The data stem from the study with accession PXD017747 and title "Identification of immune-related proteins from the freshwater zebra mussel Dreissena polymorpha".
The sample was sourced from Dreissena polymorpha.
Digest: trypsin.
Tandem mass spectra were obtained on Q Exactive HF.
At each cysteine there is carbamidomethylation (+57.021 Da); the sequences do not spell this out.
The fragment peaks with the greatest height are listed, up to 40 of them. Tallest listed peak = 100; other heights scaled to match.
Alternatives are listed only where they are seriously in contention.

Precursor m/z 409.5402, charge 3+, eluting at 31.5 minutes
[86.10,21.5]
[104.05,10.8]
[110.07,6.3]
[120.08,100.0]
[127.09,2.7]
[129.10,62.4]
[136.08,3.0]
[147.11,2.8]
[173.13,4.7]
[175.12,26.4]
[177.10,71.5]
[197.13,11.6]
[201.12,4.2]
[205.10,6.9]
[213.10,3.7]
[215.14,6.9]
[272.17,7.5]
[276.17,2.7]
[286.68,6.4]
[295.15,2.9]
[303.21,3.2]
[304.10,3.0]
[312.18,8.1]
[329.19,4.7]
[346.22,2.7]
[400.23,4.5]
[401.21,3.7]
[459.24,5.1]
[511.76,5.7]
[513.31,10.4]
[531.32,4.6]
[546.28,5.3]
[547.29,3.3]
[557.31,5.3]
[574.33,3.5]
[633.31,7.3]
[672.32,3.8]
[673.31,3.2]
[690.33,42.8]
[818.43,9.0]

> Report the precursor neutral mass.
The calculation (m/z − 1.00728) × 3 returns 1225.599 Da.

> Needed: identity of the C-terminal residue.
R (arginine).

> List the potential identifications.
GFGFKGSSFHR, very high, 99%

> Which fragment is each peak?
immonium H: 110.07
immonium F: 120.08
y(1): 175.12
a(2): 177.10
b(2): 205.10
int. FK: 276.17
y(2)-17: 295.15
y(2): 312.18
y(7)-17^2: 401.21
y(3): 459.24
y(9)^2: 511.76
y(4): 546.28
y(5): 633.31
y(6)-18: 672.32
y(6)-17: 673.31
y(6): 690.33
y(7): 818.43

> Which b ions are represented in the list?
b2.

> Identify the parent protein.
Peptidyl-prolyl cis-trans isomerase (DPMN_035039, A0A9D4M9T1), residues 45 to 55; number of other genes with the same peptide: 1.

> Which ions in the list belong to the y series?
y1, y2, y3, y4, y5, y6, y7 and y9.

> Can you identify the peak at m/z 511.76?
You are looking at y(9)^2 at m/z 511.76, which corresponds to the last 9 residues (GFKGSSFHR), charge 2+.